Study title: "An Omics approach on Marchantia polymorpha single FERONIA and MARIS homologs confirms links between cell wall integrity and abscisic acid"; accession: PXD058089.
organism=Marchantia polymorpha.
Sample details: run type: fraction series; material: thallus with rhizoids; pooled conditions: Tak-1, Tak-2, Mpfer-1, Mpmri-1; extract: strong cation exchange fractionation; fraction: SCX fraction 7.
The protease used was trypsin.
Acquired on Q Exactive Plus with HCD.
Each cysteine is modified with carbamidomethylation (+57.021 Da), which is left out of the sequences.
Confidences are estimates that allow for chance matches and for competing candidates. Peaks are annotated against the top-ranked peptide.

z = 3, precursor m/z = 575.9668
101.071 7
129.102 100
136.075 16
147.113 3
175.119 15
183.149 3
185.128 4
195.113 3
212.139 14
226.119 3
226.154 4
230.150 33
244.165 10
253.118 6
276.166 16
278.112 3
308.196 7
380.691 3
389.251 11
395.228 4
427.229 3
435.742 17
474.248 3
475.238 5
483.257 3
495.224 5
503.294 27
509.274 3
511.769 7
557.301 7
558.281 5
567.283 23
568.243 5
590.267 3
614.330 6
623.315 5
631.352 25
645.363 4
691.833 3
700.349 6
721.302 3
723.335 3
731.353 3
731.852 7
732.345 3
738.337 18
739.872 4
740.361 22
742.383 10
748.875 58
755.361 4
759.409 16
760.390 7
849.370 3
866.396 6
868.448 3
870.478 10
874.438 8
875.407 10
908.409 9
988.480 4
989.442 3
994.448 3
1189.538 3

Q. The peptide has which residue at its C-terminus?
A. It is arginine (R).

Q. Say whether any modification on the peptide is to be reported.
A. Nope.

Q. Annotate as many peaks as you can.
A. y1 +R 175.119 | y2 +T 276.166 | y3 +L 389.251 | y4 +N 503.294 | y5 +Q 631.352 | y6 +Q 759.409 | y7 +D 874.438 | y8 +N 988.480 | y12^2 700.349 | y13^2 +P 748.875 | b2 +TK 230.150 | y5-NH3 614.330 | y6-NH3 742.383 | y12-NH3^2 691.833 | y13-H2O^2 739.872 | y13-NH3^2 740.361 | b2-H2O 212.139 | b9-H2O^2 475.238 | internal PP 195.113 | internal KP 226.154 | internal PPL 308.196 | internal PPLS 395.228 | internal PPLSN 509.274 | internal PPLSNN 623.315 | imm(Q) 101.071

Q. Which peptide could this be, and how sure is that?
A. TKPPLSNNDQQNLTR
Match confidence: high
Not ruled out: -

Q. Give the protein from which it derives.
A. Uncharacterized protein (AXG93_3415s1180, A0A176WE90), residues 293 to 307; number of other genes with the same peptide: 1.

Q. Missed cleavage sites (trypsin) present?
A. Missed sites: 0.